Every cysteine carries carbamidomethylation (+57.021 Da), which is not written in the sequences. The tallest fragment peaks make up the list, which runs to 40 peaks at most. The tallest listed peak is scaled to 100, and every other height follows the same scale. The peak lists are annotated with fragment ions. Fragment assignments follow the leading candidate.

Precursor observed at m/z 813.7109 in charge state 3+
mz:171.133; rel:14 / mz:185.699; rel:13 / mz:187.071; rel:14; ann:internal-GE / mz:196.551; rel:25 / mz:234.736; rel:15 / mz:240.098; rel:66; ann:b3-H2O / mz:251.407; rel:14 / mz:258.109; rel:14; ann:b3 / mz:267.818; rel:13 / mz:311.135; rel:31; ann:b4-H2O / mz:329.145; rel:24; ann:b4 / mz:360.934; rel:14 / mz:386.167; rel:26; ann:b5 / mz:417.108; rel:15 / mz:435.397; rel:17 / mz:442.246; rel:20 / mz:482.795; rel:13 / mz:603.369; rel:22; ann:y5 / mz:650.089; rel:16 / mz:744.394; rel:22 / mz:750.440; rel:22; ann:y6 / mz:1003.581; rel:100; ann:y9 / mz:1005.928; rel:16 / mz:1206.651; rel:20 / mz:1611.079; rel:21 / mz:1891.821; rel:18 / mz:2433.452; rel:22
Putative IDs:
1. (+42.01)-AGSAGEWCLMESDPGVFTELIK - fairly confident, 90%
Molecular formula: C107H163N25O36S2; Monoisotopic mass: 2438.1134 Da; Precursor error: -1.0 ppm; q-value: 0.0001; From protein: Ubiquitin carboxyl-terminal hydrolase (UCHL5, A0A671VQX5); Position in protein: 2-23; Measured neutral mass: 2438.111 Da

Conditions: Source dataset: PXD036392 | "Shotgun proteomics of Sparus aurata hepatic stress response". The sample was obtained from Sparus aurata. The sample: material: liver; trial: net handling; time: 45 days. The protein sample was treated with trypsin for digestion. Acquired on Q Exactive.